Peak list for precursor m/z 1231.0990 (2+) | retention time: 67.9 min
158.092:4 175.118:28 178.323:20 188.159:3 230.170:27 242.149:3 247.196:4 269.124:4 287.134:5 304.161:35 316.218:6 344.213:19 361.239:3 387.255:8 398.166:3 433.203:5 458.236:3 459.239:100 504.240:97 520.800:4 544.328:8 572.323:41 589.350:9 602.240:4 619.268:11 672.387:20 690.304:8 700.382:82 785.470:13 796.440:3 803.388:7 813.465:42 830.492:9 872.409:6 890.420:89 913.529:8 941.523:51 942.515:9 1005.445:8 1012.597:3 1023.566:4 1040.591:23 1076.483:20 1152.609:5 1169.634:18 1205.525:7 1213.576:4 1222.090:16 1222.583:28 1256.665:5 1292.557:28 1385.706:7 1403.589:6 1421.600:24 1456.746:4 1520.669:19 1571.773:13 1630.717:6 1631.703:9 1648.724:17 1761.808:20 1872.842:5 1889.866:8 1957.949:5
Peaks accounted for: 459.239 b2; 504.240 y4; 890.420 y8; 700.382 b4; 941.523 b6; 813.465 b5; 572.323 b3; 304.161 y2; 1292.557 y12; 175.118 y1; 1222.583 precursor-NH3²⁺; 230.170 intact tag; 1421.600 y13; 1040.591 b7; 1076.483 y10; 1761.808 y16; 672.387 a4; 344.213 b1; 1520.669 y14; 1169.634 b8; 1648.724 y15; 1222.090 precursor-H2O²⁺; 785.470 a5; 1571.773 b12; 619.268 y5; 1631.703 y15-NH3; 1889.866 y17; 544.328 a3; 690.304 y6; 1005.445 y9; 913.529 a6; 1385.706 b10; 1205.525 y11; 803.388 y7; 1403.589 y13-H2O; 1630.717 y15-H2O; 316.218 a1; 872.409 y8-H2O; 1256.665 b9; 1872.842 y17-NH3; 1957.949 b16; 287.134 y2-NH3; 1152.609 b8-NH3; 433.203 y3; 1456.746 b11; 158.092 y1-NH3; 602.240 y5-NH3; 1023.566 b7-NH3; 1012.597 a7; 242.149 int LQ; 796.440 b5-NH3
Top hit: [TMT6plex]-NDLQLQVQ[Deamidated]SEADSLADAEER
Conf.: very strong
Formula: C98[13C]4H166N27[15N]O42
Precursor mass error: +0.6 ppm
Bonds covered: 19 of 19
Order not fixed by the main ion series: none

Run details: Species: Mus musculus. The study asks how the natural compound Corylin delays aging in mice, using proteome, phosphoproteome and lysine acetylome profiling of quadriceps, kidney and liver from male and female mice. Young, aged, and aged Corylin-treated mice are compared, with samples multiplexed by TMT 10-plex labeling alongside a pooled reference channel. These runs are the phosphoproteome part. Digest: trypsin. For these measurements the instrument was Orbitrap Fusion Lumos.